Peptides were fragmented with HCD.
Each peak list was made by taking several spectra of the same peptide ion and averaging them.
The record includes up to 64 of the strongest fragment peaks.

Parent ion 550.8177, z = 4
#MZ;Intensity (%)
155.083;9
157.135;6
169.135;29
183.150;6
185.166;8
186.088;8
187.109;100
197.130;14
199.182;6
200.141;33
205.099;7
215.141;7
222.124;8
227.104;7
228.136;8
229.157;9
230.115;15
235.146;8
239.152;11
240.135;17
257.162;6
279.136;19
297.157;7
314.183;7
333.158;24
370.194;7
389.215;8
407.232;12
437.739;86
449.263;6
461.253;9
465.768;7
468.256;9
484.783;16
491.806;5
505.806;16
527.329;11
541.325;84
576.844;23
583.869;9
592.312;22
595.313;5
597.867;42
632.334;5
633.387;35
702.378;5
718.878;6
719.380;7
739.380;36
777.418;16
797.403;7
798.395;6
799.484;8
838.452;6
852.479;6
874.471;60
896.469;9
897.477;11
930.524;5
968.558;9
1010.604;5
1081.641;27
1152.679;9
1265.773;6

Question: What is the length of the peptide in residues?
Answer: The peptide has 19 residues.

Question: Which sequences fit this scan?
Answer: KQLREELLAIAPVFGQKPY
Probability: 0.99

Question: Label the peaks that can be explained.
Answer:
mz,ion
279.136,y2+
407.232,y3+
592.312,y5+
739.380,y6+
370.194,y6++
838.452,y7+
468.256,y8++
257.162,b2+
449.263,b7++
1010.604,b8+
505.806,b8++
1081.641,b9+
541.325,b9++
597.867,b10++
1265.773,b11+
633.387,b11++
389.215,y3-H2O+
239.152,b2-H2O+
240.135,b2-NH3+
314.183,internal-GQK
333.158,internal-FGQ
461.253,internal-FGQK

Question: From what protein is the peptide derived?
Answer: Stringent starvation protein A (sspA, P0ACA3), residues 130 to 148.

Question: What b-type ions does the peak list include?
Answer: b2, b7, b8, b9, b10 and b11.

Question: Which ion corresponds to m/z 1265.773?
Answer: The annotation at m/z 1265.773 is b11+, which stands for the first 11 residues (KQLREELLAIA), charge 1+.

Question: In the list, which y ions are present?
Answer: y2, y3, y5, y6, y7 and y8.